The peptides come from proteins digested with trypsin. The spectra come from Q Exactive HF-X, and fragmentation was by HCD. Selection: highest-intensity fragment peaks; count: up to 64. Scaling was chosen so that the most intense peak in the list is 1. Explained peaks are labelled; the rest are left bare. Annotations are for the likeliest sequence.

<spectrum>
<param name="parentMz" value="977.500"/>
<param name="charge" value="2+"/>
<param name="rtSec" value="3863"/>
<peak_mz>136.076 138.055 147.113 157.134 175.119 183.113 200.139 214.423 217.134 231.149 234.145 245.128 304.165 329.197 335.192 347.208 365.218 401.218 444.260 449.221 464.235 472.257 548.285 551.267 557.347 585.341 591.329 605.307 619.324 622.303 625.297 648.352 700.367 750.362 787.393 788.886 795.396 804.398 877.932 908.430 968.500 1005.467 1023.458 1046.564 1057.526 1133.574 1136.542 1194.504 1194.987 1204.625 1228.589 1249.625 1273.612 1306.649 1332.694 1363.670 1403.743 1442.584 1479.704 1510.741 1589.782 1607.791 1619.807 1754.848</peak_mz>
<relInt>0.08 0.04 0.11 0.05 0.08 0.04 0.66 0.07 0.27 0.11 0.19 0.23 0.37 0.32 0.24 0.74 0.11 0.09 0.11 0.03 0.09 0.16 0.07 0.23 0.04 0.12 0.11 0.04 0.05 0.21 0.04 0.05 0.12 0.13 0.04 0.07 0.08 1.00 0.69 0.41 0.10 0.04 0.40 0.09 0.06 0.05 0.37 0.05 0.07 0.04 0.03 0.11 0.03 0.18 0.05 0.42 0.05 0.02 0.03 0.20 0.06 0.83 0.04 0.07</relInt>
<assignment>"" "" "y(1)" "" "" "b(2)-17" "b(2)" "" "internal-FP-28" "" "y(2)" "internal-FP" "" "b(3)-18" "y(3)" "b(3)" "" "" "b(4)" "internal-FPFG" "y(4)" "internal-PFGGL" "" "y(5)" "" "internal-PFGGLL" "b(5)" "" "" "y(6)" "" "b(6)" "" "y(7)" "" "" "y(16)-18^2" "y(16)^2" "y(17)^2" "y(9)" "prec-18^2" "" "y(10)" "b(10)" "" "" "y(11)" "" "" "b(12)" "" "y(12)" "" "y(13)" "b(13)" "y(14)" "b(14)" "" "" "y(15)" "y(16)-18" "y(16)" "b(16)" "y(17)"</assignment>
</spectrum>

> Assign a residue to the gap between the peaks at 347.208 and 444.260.
Observed difference: 97.052. Matching residue: proline (P). Residue mass: 97.053.

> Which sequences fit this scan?
AKFPFGGLLDSAQASETSK (firm, 99%)